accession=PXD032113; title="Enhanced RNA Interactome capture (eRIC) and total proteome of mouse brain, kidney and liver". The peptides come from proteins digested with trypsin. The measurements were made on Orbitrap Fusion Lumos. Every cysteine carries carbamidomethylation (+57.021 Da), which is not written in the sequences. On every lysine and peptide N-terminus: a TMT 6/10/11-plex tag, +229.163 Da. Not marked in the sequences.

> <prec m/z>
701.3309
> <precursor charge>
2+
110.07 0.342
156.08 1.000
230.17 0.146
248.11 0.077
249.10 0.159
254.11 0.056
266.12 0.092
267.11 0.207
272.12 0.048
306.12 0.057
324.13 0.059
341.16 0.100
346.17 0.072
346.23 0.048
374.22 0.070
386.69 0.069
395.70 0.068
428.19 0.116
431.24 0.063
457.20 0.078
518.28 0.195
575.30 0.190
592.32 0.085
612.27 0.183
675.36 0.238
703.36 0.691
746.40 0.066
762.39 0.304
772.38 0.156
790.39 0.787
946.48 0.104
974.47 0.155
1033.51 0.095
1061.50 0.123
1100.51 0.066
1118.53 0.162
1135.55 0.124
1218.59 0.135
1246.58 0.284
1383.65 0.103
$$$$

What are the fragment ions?
156.08 y(1); 341.16 y(3); 428.19 y(4); 612.27 y(6); 374.22 b(2); 431.24 b(3); 518.28 b(4); 575.30 b(5); 703.36 b(6); 790.39 b(7); 974.47 b(9); 1061.50 b(10); 1118.53 b(11); 1246.58 b(12); 266.12 y(2)-H2O; 267.11 y(2)-NH3; 324.13 y(3)-NH3; 772.38 b(7)-H2O; 1100.51 b(11)-H2O; 346.23 a(2); 675.36 a(6); 762.39 a(7); 946.48 a(9); 1033.51 a(10); 1218.59 a(12); 254.11 internal-SPS-H2O; 272.12 internal-SPS; 457.20 internal-PSSGQ; 110.07 Imm-H; 230.17 tag ion

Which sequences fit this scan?
GSGSGQSPSSGQH [very strong, 99%]

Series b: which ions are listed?
b2, b3, b4, b5, b6, b7, b9, b10, b11 and b12.

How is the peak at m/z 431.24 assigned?
That's b(3) at m/z 431.24, in other words the first 3 residues (GSG), charge 1+.

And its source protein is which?
Hornerin (HRNR, Q86YZ3, Homo sapiens), residues 430 to 442.